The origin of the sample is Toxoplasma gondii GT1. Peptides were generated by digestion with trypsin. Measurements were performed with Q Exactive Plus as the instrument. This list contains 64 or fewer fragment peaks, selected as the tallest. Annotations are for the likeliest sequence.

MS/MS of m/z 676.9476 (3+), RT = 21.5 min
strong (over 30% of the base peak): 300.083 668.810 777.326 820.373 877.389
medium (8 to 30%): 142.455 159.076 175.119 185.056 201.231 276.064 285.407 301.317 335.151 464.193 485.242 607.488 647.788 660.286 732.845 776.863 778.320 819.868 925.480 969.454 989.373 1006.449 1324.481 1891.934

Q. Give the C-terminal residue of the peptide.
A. Arginine, i.e. R.

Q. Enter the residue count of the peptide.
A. Its length is 18 residues.

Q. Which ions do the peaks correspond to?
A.
175.119: y1 +R
335.151: y2 +C(cam)
464.193: y3 +E
777.326: y6 +PTD
1006.449: y8 +TK
647.788: y11 2+ +SNS
732.845: y13 2+ +GL
819.868: y15 2+ +SS
877.389: y16 2+ +D
276.064: b2 +DC(cam)
820.373: y15 2+ isotope

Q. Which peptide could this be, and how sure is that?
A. DC(cam)DSSGLSNSTKPTDEC(cam)R (high)

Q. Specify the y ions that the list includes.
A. y1, y2, y3, y6, y8, y11, y13, y15 and y16.